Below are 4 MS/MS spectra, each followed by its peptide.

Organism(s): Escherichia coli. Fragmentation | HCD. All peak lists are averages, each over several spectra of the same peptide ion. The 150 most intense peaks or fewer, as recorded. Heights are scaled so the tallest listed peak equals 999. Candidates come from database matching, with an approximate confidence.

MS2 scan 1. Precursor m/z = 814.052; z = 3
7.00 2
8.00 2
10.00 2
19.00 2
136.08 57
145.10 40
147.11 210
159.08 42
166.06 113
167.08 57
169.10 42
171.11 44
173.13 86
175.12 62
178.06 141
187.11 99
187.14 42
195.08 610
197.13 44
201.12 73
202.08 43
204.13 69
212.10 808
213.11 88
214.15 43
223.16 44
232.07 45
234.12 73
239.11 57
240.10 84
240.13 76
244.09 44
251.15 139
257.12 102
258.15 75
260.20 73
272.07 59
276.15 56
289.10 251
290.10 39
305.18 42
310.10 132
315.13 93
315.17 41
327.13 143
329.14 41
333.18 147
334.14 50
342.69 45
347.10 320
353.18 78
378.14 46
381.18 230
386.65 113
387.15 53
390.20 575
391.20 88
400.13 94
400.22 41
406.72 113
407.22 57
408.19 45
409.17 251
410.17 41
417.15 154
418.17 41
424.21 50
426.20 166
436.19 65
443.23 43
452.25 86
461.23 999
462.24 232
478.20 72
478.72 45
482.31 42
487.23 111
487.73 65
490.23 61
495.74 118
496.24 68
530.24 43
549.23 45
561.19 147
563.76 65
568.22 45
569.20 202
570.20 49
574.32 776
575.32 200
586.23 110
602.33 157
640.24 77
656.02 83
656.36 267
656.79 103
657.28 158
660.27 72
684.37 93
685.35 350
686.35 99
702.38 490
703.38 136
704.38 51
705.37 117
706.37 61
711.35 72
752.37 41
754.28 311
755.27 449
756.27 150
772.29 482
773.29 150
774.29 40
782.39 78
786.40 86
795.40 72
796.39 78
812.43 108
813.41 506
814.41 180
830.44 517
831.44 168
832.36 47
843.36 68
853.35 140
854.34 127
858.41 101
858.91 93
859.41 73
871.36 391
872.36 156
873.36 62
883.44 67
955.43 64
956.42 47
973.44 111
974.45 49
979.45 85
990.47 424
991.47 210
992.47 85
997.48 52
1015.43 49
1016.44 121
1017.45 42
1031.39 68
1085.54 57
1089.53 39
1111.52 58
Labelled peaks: 147.11 [y1]; 276.15 [y2]; 333.18 [y3]; 390.20 [y4]; 461.23 [y5]; 574.32 [y6]; 702.38 [y7]; 830.44 [y8]; 990.47 [y9]; 495.74 [y9^2]; 1089.53 [y10]; 258.15 [y2-H2O]; 315.17 [y3-H2O]; 443.23 [y5-H2O]; 684.37 [y7-H2O]; 685.35 [y7-NH3]; 342.69 [y7-H2O^2]; 812.43 [y8-H2O]; 406.72 [y8-H2O^2]; 973.44 [y9-NH3]; 487.23 [y9-NH3^2]; 244.09 [internal GGE]; 315.13 [internal AGGE]; 347.10 [internal C(cam)AD]; 417.15 [internal C(cam)QQ]; 530.24 [internal C(cam)QQI]; 391.20 [y4 M+1]; 407.22 [y8-H2O^2 M+1]; 462.24 [y5 M+1]; 487.73 [y9-NH3^2 M+1]; 496.24 [y9^2 M+1]; 575.32 [y6 M+1]; 686.35 [y7-NH3 M+1]; 703.38 [y7 M+1]; 704.38 [y7 M+2]; 831.44 [y8 M+1]; 974.45 [y9-NH3 M+1]; 991.47 [y9 M+1]; 992.47 [y9 M+2]
Candidate: QFKKQMDVC(cam)ADVC(cam)QQIAGGEK (90%)
Modified residues: carbamidomethylation on C9 and carbamidomethylation on C13 | Source protein: Phospho-2-dehydro-3-deoxyheptonate aldolase, Phe-sensitive (aroG, P0AB91)

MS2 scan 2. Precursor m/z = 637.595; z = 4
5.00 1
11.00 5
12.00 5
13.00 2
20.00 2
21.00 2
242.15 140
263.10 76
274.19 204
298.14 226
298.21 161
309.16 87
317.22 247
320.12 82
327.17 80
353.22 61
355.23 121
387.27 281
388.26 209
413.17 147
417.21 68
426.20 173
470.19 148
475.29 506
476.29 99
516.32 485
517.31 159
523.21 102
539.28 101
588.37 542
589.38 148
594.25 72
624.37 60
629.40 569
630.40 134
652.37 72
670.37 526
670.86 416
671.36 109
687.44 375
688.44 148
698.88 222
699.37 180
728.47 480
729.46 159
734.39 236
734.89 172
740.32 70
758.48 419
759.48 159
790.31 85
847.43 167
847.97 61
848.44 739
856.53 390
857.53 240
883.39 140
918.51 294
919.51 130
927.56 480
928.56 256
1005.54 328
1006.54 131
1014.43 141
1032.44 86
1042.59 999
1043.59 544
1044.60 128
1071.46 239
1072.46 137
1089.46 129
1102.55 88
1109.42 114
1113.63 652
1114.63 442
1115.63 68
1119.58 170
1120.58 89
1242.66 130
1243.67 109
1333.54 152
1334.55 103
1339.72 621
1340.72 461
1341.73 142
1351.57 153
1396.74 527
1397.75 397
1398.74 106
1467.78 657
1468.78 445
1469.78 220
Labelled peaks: 274.19 [y2]; 387.27 [y3]; 516.32 [y4]; 629.40 [y5]; 728.47 [y6]; 856.53 [y7]; 927.56 [y8]; 1042.59 [y9]; 1113.63 [y10]; 1242.66 [y11]; 1339.72 [y12]; 670.37 [y12^2]; 1396.74 [y13]; 698.88 [y13^2]; 1467.78 [y14]; 734.39 [y14^2]; 242.15 [internal IAG]; 298.14 [internal PEA]; 298.21 [internal LIA]; 355.23 [internal LIAG]; 413.17 [internal PEAD]; 517.31 [y4 M+1]; 630.40 [y5 M+1]; 670.86 [y12^2 M+1]; 671.36 [y12^2 M+2]; 699.37 [y13^2 M+1]; 729.46 [y6 M+1]; 734.89 [y14^2 M+1]; 857.53 [y7 M+1]; 928.56 [y8 M+1]; 1043.59 [y9 M+1]; 1044.60 [y9 M+2]; 1114.63 [y10 M+1]; 1115.63 [y10 M+2]; 1243.67 [y11 M+1]; 1340.72 [y12 M+1]; 1341.73 [y12 M+2]; 1397.75 [y13 M+1]; 1398.74 [y13 M+2]; 1468.78 [y14 M+1]; 1469.78 [y14 M+2]
Candidate: M(ox)LPGDPARLIAGPEADAQVIELVR (98%)
Modified residues: oxidation on M1 | Source protein: Glutathione transport system permease protein GsiC (gsiC, P75798)

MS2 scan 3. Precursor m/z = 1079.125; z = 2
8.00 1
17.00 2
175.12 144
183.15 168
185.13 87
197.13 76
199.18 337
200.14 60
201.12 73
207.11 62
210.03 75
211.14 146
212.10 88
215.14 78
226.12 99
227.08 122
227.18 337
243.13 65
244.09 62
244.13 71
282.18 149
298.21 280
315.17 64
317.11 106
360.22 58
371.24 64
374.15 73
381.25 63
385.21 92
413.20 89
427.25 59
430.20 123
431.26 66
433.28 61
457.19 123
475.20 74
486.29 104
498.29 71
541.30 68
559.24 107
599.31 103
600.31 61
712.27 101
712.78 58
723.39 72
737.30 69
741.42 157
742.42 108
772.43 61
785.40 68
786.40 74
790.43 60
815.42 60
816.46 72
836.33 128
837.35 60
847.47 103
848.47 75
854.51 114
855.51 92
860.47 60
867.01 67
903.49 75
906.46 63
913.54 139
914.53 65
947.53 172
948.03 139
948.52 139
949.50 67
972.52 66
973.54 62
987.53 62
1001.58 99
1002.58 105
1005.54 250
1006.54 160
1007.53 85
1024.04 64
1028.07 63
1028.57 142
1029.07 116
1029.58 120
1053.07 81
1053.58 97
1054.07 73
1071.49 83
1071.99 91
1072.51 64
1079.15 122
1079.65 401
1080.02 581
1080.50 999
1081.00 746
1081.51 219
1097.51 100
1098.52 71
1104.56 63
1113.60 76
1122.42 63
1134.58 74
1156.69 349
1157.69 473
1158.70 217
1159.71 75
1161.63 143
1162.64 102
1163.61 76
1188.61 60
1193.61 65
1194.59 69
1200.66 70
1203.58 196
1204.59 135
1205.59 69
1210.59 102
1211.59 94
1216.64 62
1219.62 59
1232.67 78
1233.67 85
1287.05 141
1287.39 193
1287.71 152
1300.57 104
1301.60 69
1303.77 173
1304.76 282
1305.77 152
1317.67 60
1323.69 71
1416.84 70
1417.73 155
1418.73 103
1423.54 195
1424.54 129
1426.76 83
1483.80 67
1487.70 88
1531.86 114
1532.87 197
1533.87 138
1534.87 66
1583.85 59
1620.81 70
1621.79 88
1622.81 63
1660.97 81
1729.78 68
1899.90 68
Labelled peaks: 175.12 [y1]; 1156.69 [y11]; 1303.77 [y12]; 1416.84 [y13]; 1531.86 [y14]; 185.13 [b2]; 427.25 [b4]; 498.29 [b5]; 741.42 [b7]; 854.51 [b8]; 1001.58 [b9]; 914.53 [y8-NH3]; 913.54 [y17-H2O^2]; 723.39 [b7-H2O]; 541.30 [b10-NH3^2]; 742.42 [b7 M+1]; 855.51 [b8 M+1]; 1002.58 [b9 M+1]; 1157.69 [y11 M+1]; 1158.70 [y11 M+2]; 1159.71 [y11 M+3]; 1532.87 [y14 M+1]; 1533.87 [y14 M+2]; 1534.87 [y14 M+3]
Candidate: LAELAKDIFPAGVINILFGR (85%)
Modified residues: none | Source protein: Gamma-aminobutyraldehyde dehydrogenase (patD, P77674)

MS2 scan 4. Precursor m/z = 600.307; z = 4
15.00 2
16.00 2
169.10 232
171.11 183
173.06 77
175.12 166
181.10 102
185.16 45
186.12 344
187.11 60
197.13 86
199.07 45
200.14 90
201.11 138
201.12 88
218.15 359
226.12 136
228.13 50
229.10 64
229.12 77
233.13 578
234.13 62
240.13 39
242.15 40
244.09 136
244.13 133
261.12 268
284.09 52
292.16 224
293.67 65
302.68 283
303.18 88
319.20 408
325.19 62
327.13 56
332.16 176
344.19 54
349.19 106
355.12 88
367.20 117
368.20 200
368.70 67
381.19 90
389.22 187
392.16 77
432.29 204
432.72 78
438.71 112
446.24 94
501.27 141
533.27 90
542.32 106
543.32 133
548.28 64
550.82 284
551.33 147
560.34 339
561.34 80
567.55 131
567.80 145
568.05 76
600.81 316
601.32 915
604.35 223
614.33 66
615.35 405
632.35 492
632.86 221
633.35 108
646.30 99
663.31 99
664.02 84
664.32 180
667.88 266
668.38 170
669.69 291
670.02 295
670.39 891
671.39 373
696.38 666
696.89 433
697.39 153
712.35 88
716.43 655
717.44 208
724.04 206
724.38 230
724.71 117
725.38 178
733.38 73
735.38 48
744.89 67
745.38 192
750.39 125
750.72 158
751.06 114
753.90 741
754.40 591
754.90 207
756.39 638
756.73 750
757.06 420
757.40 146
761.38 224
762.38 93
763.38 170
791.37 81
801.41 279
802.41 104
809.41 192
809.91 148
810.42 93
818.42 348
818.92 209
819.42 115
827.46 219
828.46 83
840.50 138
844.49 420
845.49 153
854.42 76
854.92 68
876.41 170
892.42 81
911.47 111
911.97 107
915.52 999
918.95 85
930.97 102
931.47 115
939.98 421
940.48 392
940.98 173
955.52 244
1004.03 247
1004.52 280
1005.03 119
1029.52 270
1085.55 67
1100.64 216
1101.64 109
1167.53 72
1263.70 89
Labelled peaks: 218.15 [y2]; 319.20 [y3]; 432.29 [y4]; 560.34 [y5]; 716.43 [y7]; 844.49 [y8]; 915.52 [y9]; 753.90 [y14^2]; 818.42 [y15^2]; 911.47 [y17^2]; 939.98 [y18^2]; 1004.03 [y19^2]; 669.69 [y19^3]; 724.04 [y20^3]; 756.39 [y21^3]; 567.55 [y21^4]; 229.10 [b2]; 392.16 [b3]; 763.38 [b7]; 892.42 [b8]; 200.14 [y2-H2O]; 201.12 [y2-NH3]; 543.32 [y5-NH3]; 827.46 [y8-NH3]; 744.89 [y14-H2O^2]; 809.41 [y15-H2O^2]; 930.97 [y18-H2O^2]; 646.30 [b6-H2O]; 201.11 [a2]; 735.38 [a7]; 169.10 [internal SV-H2O]; 186.12 [internal KG]; 187.11 [internal SV]; 226.12 [internal GSV-H2O]; 228.13 [internal VQ]; 229.12 [internal VE]; 233.13 [internal PY-CO]; 242.15 [internal QL]; 244.09 [internal EN]; 244.13 [internal GSV]; 261.12 [internal PY]; 292.16 [internal YK]; 349.19 [internal YKG]; 389.22 [internal PYK]; 446.24 [internal PYKG]; 533.27 [internal PYKGS]; 234.13 [internal PY-CO M+1]; 561.34 [y5 M+1]; 567.80 [y21^4 M+1]; 568.05 [y21^4 M+2]; 670.02 [y19^3 M+1]; 717.44 [y7 M+1]; 724.38 [y20^3 M+1]; 724.71 [y20^3 M+2]; 754.40 [y14^2 M+1]; 754.90 [y14^2 M+2]; 756.73 [y21^3 M+1]; 757.06 [y21^3 M+2]; 757.40 [y21^3 M+3]; 809.91 [y15-H2O^2 M+1]; 810.42 [y15-H2O^2 M+2]; 818.92 [y15^2 M+1]; 819.42 [y15^2 M+2]; 828.46 [y8-NH3 M+1]; 845.49 [y8 M+1]; 911.97 [y17^2 M+1]; 931.47 [y18-H2O^2 M+1]; 940.48 [y18^2 M+1]; 940.98 [y18^2 M+2]; 1004.52 [y19^2 M+1]; 1005.03 [y19^2 M+2]
Candidate: MPYKGSVENGAYK(cm)AQGVQLTAK (99%)
Modified residues: carboxymethylation on K13 | Source protein: Outer membrane protein A (ompA, P0A910)